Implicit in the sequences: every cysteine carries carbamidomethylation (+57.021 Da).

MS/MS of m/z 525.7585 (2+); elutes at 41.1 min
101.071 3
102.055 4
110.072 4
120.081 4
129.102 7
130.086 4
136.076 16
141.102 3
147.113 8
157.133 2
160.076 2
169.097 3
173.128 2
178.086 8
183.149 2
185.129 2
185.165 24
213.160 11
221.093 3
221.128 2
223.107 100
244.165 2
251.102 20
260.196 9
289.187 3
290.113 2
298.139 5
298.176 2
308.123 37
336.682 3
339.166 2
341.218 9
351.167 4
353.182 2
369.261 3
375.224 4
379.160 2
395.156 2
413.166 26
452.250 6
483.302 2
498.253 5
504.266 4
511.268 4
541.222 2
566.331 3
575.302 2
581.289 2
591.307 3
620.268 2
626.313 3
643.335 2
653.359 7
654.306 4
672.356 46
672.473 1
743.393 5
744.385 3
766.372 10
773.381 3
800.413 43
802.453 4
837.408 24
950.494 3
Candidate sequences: {"SYGAPAEDIK": 0.99}
Elemental formula: C46H71N11O17; Theoretical neutral mass: 1049.5029 Da; Intensity explained: 67%; Cleavages seen: 8 of 9; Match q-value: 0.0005; From protein: Catenin delta-2 (CTNND2, Q9UQB3); Protein positions: 1127-1136; Organism: Homo sapiens; Cleavage: one end was not made by the enzyme
Labelled peaks: {"147.11": "y1", "260.20": "y2", "375.22": "y3", "504.27": "y4", "575.30": "y5", "672.36": "y6", "336.68": "y6^2", "743.39": "y7", "800.41": "y8", "251.10": "b2", "308.12": "b3", "379.16": "b4", "129.10": "y1-H2O", "130.09": "y1-NH3", "290.11": "b3-H2O", "223.11": "a2", "351.17": "a4", "141.10": "internal-AP-CO", "169.10": "internal-AP", "221.09": "internal-YG", "298.14": "internal-PAE", "413.17": "internal-PAED", "102.06": "imm E", "136.08": "imm Y"}

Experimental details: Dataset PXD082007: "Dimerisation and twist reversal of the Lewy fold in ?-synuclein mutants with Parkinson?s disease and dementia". Source organism: Homo sapiens. Conditions of this sample: material: brain; extract: sarkosyl-insoluble fraction; clinical group: Parkinson's disease; method: label-free LC-MS/MS, Q Exactive Plus. The protease used was trypsin. Fragmentation used: HCD.